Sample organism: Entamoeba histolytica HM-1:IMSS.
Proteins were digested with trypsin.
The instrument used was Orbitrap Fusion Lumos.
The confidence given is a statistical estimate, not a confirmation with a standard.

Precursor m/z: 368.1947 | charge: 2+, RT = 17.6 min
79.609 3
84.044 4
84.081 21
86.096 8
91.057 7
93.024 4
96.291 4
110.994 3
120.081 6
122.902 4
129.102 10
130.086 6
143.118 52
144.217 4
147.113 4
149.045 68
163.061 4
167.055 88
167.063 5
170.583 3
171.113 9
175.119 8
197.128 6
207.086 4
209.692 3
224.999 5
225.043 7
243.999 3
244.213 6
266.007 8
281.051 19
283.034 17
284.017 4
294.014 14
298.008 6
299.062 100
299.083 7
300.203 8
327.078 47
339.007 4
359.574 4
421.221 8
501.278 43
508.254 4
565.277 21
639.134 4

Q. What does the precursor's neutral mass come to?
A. M = (m/z − 1.00728) × 2 = 734.375 Da.

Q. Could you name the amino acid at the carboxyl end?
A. Arginine, i.e. R.

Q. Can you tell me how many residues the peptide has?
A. Length: 7 residues.

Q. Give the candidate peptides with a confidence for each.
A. AVGSVM(ox)R (prob. 99%)

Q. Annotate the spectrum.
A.
175.119 → y1
421.221 → y3
508.254 → y4
565.277 → y5
171.113 → b2
501.278 → y5-CH4SO
143.118 → a2